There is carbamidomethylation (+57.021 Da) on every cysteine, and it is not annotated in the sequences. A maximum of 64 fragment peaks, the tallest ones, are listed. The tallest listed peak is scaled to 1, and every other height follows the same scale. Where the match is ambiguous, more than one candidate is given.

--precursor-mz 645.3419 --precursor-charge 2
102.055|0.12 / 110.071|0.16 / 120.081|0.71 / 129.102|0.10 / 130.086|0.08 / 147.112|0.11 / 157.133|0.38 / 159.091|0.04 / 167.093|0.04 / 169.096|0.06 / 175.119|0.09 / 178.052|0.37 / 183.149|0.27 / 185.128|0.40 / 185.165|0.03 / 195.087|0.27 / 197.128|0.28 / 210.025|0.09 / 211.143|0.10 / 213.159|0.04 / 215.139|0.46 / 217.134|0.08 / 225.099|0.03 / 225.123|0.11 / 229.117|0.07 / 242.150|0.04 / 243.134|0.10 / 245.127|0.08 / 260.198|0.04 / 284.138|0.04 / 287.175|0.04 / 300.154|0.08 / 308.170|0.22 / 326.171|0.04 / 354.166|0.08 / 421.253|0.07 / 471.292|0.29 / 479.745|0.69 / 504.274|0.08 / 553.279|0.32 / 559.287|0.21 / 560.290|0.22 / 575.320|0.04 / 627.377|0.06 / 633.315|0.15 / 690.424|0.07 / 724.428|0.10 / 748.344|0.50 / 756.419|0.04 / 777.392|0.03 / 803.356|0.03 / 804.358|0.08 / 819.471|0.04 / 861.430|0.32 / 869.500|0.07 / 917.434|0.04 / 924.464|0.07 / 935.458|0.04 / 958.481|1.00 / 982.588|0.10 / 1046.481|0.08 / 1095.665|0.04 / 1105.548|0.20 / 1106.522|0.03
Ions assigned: {"102.055": "Imm-E", "120.081": "Imm-F", "157.133": "a2", "175.119": "y1", "183.149": "int PI-CO", "185.128": "b2", "211.143": "int PI", "217.134": "int FP-CO", "229.117": "int ID", "245.127": "int FP", "326.171": "int PID", "471.292": "int IFPI", "479.745": "y8(2+)", "504.274": "y4", "553.279": "y9(2+)", "633.315": "y5", "748.344": "y6", "861.430": "y7", "958.481": "y8", "1105.548": "y9"}
Top candidate: AIFPIDEETVR
Probability correct: 0.99
Calculated monoisotopic mass: 1288.6663 Da; Share of listed intensity explained: 57%; Bonds covered: 7 of 10; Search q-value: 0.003; Species: Amycolatopsis mediterranei; Observed mass: 1288.669 Da; Order not fixed by the main ion series: A1-I2, E8-V10

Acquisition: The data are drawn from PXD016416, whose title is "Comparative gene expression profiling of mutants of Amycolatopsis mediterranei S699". The sample originates from Amycolatopsis mediterranei S699. The peptides result from digestion with trypsin. MS used: Q Exactive.